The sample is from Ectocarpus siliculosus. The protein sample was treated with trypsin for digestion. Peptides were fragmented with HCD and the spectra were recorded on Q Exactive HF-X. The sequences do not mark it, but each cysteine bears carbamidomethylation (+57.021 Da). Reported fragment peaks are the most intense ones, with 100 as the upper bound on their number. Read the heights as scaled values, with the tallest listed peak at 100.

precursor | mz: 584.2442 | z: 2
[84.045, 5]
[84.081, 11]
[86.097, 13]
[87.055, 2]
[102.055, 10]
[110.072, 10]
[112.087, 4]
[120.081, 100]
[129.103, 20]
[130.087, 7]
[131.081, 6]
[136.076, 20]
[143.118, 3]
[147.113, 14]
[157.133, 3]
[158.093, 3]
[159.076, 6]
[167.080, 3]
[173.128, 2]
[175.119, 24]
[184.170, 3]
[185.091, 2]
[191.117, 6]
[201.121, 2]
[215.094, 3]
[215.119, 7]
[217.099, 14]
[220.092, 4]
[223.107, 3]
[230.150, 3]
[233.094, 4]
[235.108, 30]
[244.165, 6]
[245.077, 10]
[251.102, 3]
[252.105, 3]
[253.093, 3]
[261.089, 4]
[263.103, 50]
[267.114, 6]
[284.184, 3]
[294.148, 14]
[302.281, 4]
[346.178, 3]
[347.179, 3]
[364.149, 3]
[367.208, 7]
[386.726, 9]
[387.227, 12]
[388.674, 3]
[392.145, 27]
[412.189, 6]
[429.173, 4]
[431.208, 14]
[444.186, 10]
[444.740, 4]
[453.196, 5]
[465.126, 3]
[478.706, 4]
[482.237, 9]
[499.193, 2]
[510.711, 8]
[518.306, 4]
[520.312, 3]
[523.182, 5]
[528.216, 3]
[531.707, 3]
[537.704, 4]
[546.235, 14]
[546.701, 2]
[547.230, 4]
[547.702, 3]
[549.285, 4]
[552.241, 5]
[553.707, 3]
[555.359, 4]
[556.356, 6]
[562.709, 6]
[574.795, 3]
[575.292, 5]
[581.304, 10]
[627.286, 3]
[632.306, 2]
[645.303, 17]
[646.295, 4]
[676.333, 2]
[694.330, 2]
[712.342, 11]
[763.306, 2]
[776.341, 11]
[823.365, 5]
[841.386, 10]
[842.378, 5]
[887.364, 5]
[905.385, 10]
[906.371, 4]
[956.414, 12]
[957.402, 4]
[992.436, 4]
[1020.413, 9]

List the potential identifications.
FDEMVDHM[Oxidation]K - 0.99

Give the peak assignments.
m/z 120.081: imm(F)
m/z 263.103: b2
m/z 235.108: a2
m/z 392.145: b3
m/z 129.103: y1-H2O
m/z 645.303: y5
m/z 431.208: y3
m/z 147.113: y1
m/z 294.148: y2
m/z 546.235: y4
m/z 956.414: y8-CH4SO
m/z 712.342: y6-CH4SO
m/z 84.081: imm(K-NH3)
m/z 776.341: y6
m/z 110.072: imm(H)
m/z 841.386: y7-CH4SO
m/z 245.077: DE internal
m/z 581.304: y5-CH4SO
m/z 444.186: y7-H2O^2
m/z 905.385: y7
m/z 102.055: imm(E)
m/z 1020.413: y8
m/z 482.237: y4-CH4SO
m/z 510.711: y8^2
m/z 367.208: y3-CH4SO
m/z 130.087: y1-NH3
m/z 453.196: y7^2
m/z 84.045: imm(E-H2O)
m/z 523.182: b4
m/z 552.241: precursor-CH4SO^2
m/z 261.089: EM internal
m/z 233.094: EM-CO internal
m/z 230.150: y2-CH4SO
m/z 253.093: DH internal
m/z 627.286: y5-H2O
m/z 388.674: y6^2
m/z 364.149: a3
m/z 499.193: VDHM[Oxidation] internal

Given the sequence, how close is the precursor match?
That is an error of +0.2 ppm, since the calculated m/z is 584.2441.

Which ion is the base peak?
That's imm(F) at m/z 120.081, in other words the immonium ion of phenylalanine.

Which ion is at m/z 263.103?
Ion: b2. m/z: 263.103. Corresponds to the first 2 residues (FD), charge 1+.